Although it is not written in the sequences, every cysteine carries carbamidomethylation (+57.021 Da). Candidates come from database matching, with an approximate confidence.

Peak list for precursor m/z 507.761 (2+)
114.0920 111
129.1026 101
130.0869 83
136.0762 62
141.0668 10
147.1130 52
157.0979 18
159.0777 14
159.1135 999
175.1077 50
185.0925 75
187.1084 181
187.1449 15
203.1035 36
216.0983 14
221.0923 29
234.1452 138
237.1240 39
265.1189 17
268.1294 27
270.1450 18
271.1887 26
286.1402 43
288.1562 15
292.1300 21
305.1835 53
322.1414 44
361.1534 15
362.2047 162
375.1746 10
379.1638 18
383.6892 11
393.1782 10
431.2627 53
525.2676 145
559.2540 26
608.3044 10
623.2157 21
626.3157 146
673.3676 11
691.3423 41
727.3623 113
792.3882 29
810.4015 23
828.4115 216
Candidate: SVTTTYGASK - 0.99
Formula: C43H71N11O17
Theoretical neutral mass: 1013.5029 Da
Cleavages seen: 8 of 9
Neutral mass: 1013.507 Da
Residues whose order the peaks leave open: S1-V2
Peak identities:
147.1130  y1
234.1452  y2
305.1835  y3
362.2047  y4
525.2676  y5
626.3157  y6
727.3623  y7
828.4115  y8
187.1084  b2
288.1562  b3
129.1026  y1-H2O
130.0869  y1-NH3
608.3044  y6-H2O
810.4015  y8-H2O
270.1450  b3-H2O
159.1135  a2
141.0668  int AS-H2O
159.0777  int AS
175.1077  int TT-CO
185.0925  int TT-H2O
203.1035  int TT
216.0983  int GAS
221.0923  int YG
237.1240  int TY-CO
265.1189  int TY
292.1300  int YGA
322.1414  int TYG
379.1638  int YGAS
393.1782  int TYGA
136.0762  Y immonium

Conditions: The sample: organism: Treponema sp. T19; material: cell pellet. Peptides were produced with trypsin as the protease. The peptides were measured on Q Exactive.